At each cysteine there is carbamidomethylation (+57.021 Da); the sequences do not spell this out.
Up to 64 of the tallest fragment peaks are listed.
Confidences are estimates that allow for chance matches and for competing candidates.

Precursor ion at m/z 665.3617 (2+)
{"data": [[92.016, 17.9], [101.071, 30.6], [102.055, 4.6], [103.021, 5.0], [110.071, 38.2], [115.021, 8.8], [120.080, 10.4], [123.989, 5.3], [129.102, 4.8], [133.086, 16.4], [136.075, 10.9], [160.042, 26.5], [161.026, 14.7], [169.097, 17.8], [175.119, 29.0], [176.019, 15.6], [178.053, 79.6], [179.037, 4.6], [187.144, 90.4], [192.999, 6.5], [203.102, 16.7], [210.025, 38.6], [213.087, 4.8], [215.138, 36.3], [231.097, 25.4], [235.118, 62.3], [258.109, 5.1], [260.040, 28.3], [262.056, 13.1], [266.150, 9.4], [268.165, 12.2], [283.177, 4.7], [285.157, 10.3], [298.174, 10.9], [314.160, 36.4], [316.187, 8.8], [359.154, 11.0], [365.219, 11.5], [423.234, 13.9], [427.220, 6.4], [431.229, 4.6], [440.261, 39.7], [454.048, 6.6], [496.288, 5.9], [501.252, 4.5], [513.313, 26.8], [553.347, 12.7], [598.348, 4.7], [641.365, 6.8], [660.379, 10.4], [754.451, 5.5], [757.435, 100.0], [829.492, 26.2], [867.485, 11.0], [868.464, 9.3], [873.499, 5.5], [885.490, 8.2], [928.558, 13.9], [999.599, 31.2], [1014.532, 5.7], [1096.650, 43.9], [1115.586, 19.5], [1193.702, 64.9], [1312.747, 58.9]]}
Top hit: TITEQPFPLQR
Estimated probability: 99%
Close rivals: nothing close
Modified residues: none
Chemical formula: C60H96N16O18
Error: -0.0 ppm
Matched intensity: 32%
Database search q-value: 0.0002
Species: Mus musculus
Precursor neutral mass: 1328.709 Da
Cleavage: one end was not made by the enzyme
Residues whose order the peaks leave open: T1-I2, P8-Q10
Peak identities: 757.435 -> y6; 187.144 -> a2; 215.138 -> b2; 101.071 -> imm. Q; 175.119 -> y1; 513.313 -> y4; 1115.586 -> y9; 359.154 -> internal-TEQ; 298.174 -> b3-H2O; 120.080 -> imm. F; 660.379 -> y5; 868.464 -> y7-NH3; 316.187 -> b3; 885.490 -> y7; 427.220 -> b4-H2O; 496.288 -> y4-NH3; 1014.532 -> y8; 102.055 -> imm. E

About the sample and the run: Biological source: Mus musculus. Experimental condition: strain: C57BL/6J; material: testis; time: 8 weeks of age; extract: calmodulin immunoprecipitation eluate. The sample was digested using trypsin. Run on Q Exactive HF. The software merged each recognised isotope cluster into one peak at charge 1.